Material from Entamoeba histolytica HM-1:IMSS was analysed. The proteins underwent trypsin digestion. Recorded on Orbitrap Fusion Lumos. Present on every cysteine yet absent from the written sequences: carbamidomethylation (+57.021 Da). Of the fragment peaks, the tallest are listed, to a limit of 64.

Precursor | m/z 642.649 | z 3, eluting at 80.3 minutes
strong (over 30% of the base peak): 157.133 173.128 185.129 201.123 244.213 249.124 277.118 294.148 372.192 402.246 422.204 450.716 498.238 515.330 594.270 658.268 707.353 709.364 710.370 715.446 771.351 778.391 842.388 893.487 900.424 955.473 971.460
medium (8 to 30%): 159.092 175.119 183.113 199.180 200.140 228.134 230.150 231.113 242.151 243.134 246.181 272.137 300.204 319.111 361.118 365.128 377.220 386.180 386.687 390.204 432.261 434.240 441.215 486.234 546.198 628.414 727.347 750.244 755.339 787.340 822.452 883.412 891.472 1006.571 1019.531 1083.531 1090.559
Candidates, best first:
1) LNCAEALAGALAICGFM(ox)K, near certain, 99%
Explained intensity: 48%
Backbone bonds with an ion: 10 of 17
From protein: 18S rRNA aminocarboxypropyltransferase (EHI_100490, C4M0T7)
Neutral mass: 1924.925 Da
Order not shown by the fragments: L1-N2, C3-A8, M17-K18
Assigned peaks: 294.148: y2; 441.215: y3; 498.238: y4; 658.268: y5; 771.351: y6; 386.180: y6²⁺; 842.388: y7; 955.473: y8; 1083.531: y10; 228.134: b2; 900.424: b9; 971.460: b10; 230.150: y2-CH4SO; 277.118: y2-NH3; 377.220: y3-CH4SO; 434.240: y4-CH4SO; 594.270: y5-CH4SO; 707.353: y6-CH4SO; 778.391: y7-CH4SO; 891.472: y8-CH4SO; 1019.531: y10-CH4SO; 755.339: b7-NH3; 200.140: a2; 242.151: LAG internal; 361.118: CAE internal; 365.128: CGF internal